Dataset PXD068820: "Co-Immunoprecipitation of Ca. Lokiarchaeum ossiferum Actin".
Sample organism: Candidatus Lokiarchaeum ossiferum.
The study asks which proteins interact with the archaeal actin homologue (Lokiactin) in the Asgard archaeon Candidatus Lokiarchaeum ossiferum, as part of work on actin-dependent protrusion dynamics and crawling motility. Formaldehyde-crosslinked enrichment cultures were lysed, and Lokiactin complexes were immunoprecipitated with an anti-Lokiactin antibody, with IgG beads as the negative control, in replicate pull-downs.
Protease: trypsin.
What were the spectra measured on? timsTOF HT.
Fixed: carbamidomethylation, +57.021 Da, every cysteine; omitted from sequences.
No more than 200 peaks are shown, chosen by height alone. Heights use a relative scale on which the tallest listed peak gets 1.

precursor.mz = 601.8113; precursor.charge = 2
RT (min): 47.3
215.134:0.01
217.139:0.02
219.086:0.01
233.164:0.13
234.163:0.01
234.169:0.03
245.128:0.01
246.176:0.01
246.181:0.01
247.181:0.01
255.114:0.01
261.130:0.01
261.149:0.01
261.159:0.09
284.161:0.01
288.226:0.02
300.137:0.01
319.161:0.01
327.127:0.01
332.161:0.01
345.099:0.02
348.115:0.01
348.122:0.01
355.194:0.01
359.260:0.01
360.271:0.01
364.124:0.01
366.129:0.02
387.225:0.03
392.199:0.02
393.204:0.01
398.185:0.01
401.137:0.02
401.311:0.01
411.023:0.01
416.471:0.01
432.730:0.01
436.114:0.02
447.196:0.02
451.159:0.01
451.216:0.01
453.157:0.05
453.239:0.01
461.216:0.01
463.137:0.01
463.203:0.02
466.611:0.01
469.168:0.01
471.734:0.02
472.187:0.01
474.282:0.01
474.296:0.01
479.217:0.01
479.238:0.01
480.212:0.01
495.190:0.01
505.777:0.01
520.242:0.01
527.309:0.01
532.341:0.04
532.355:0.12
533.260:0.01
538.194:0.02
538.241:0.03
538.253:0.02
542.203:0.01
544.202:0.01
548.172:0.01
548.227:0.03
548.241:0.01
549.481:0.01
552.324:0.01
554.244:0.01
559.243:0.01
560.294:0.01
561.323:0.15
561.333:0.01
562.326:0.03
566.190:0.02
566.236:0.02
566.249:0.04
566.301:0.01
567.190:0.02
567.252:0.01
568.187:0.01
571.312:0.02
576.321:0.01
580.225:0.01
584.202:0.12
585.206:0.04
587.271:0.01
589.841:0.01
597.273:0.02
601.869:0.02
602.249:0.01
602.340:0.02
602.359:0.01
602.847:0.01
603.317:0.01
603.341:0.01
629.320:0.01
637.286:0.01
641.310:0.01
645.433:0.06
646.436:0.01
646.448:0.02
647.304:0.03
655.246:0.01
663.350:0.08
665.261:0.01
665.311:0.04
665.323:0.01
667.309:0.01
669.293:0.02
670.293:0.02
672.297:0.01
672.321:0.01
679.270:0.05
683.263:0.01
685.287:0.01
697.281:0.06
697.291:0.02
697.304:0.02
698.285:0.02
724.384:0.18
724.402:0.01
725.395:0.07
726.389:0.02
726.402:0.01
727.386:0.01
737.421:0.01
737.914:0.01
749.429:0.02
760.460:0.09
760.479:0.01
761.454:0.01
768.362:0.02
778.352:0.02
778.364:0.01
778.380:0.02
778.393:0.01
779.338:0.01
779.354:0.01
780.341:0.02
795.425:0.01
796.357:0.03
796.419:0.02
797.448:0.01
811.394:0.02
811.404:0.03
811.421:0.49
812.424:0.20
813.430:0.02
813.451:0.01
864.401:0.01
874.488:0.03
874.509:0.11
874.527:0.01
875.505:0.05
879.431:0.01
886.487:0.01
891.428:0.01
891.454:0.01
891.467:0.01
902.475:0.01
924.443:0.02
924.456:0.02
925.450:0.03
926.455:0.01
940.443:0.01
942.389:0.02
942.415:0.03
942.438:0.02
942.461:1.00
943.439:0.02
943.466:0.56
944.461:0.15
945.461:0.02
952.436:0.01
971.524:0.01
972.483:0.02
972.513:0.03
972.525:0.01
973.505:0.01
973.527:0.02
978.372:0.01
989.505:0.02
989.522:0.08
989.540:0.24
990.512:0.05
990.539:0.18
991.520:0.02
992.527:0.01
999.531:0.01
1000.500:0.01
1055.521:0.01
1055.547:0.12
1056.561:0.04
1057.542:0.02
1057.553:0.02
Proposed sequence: FIMSYSDIVK (0.99)
Modified residues: none
Monoisotopic mass: 1201.6053 Da
Mass error: +2.3 ppm
Bond coverage: 8 of 9
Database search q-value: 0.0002
Residues the ladder does not order: V9-K10
Annotated peaks:
246.181 y2
359.260 y3
474.296 y4
561.323 y5
724.384 y6
811.421 y7
942.461 y8
471.734 y8^2+
1055.547 y9
261.159 b2
392.199 b3
479.238 b4
924.456 y8-H2O
461.216 b4-H2O
233.164 a2
332.161 internal IMS
366.129 internal YSD
479.217 internal YSDI
234.169 a2 isotope
562.326 y5 isotope
812.424 y7 isotope
813.430 y7 2nd isotope
943.466 y8 isotope
944.461 y8 2nd isotope
945.461 y8 3rd isotope